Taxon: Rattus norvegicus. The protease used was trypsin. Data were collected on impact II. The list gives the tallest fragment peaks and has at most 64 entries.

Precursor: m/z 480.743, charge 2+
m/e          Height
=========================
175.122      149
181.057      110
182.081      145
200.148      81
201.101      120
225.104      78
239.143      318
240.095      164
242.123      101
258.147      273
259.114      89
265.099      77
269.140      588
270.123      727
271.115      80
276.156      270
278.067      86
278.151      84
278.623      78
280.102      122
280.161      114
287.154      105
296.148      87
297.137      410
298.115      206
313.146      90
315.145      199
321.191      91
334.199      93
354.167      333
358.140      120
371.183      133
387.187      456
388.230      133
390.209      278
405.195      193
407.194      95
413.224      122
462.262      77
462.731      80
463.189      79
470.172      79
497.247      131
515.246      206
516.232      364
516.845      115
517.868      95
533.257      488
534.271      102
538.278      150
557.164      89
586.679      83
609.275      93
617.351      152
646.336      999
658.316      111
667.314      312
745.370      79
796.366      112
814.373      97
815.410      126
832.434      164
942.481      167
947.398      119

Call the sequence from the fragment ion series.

The precursor appears at m/z 480.743 with charge 2+; its neutral mass is 959.471 Da.

y ions in order from the C-terminus, measured from water plus a proton (19.018):
y2 276.156: +257.138 = a gap that may be E + K, or R + T (this step gives no order)
y3 405.195: +129.039 = E
y4 533.257: +128.062 = Q
y5 646.336: +113.079 = L/I
Gap from the last y ion to MH+: 314.14 = a gap that may be Q + W (this step gives no order)

Reading from the N-terminal end, the b series starts at a proton (1.007):
b2 315.145: +314.138 = a gap that may be Q + W (this step gives no order)
b? 814.373: +499.228 = a gap (residues unknown)
Remainder from the last b ion to MH+ minus water: 128.10 = K

Between the cleavages of b 814.373 and y 276.156, by the precursor mass: 129.04 = E

Sequence with mass gaps: [314.138]LQEEK. Leu and Ile weigh the same, so both are written L.

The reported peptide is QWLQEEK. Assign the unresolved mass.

The gap of 314.138 is QW, calculated 314.138.
Whole peptide: calculated 959.471 Da, measured 959.471.

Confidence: 99%
Peak assignments:
y5: 646.336
y4: 533.257
y3-18: 387.187
b2-18: 297.137
y4-17: 516.232
b5-18: 667.314
y2-18: 258.147
y2: 276.156
y4-18: 515.246
b2-17: 298.115
b2: 315.145
y3: 405.195
b4-18: 538.278
b6-18: 796.366
a2: 287.154
b6: 814.373